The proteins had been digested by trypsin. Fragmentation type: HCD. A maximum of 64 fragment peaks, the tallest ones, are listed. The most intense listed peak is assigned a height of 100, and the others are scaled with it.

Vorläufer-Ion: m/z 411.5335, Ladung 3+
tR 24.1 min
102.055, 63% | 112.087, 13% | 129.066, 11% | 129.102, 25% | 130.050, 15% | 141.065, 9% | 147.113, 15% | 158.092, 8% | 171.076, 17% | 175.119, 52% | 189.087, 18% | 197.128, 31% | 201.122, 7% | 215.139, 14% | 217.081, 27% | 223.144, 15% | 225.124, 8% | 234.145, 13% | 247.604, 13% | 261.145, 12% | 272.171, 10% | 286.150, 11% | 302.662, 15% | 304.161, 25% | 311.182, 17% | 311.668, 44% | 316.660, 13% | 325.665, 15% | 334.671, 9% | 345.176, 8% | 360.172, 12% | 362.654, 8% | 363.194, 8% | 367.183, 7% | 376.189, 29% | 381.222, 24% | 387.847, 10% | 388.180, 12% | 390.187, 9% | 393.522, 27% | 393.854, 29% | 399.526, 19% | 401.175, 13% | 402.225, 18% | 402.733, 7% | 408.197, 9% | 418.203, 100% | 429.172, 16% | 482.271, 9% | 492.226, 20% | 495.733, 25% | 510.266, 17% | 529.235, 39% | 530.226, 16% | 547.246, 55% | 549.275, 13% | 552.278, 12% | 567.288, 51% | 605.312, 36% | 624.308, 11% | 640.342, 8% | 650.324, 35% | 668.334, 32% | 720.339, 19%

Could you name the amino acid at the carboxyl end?
Arginine, written R.

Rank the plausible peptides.
ELREGTENER (firm)

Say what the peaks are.
175.119 [y1], 304.161 [y2], 418.203 [y3], 547.246 [y4], 495.733 [y8++], 552.278 [y9++], 408.197 [b7++], 158.092 [y1-NH3], 286.150 [y2-H2O], 401.175 [y3-NH3], 529.235 [y4-H2O], 225.124 [b2-H2O], 381.222 [b3-H2O], 510.266 [b4-H2O], 567.288 [b5-H2O], 668.334 [b6-H2O], 334.671 [b6-H2O++], 102.055 [a1], 215.139 [a2], 112.087 [Imm-R-NH3]